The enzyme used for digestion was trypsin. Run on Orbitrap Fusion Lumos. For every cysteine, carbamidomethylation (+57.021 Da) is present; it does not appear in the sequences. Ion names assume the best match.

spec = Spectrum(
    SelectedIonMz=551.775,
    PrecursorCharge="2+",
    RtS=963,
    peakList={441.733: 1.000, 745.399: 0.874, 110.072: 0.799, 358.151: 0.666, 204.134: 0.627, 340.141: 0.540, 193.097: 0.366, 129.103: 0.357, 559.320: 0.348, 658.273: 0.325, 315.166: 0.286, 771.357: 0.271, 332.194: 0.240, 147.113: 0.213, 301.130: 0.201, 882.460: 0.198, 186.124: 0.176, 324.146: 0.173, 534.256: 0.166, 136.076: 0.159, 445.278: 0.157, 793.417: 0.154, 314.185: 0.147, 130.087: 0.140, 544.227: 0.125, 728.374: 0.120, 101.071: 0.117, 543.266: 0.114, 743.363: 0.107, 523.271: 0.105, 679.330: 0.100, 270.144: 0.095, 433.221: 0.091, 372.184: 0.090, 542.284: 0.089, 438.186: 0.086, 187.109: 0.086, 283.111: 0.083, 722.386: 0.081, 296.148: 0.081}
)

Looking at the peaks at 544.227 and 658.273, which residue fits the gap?
Observed 114.046, residue mass 114.043, matched to asparagine (N).

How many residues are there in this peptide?
It has 9 residues.

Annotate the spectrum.
y1 +K 147.113
y2 +G 204.134
y3 +Q 332.194
y4 +I 445.278
y5 +N 559.320
y6 +W 745.399
y7 +H 882.460
y7^2 441.733
y8^2 +Y 523.271
b3 +GYH 358.151
b4 +W 544.227
b5 +N 658.273
b6 +I 771.357
y1-18 129.103
y1-17 130.087
y2-18 186.124
y2-17 187.109
y3-18 314.185
y3-17 315.166
y6-17 728.374
y7-17^2 433.221
b3-18 340.141
a2 193.097
a6 743.363
parent-17^2 543.266
internal YH 301.130
internal HW 324.146
internal HWN 438.186
imm(Q) 101.071
imm(H) 110.072
imm(Y) 136.076

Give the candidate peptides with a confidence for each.
  GYHWNIQGK: confident, 99%

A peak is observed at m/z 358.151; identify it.
At m/z 358.151 the ion is b3, which denotes the first 3 residues (GYH), charge 1+.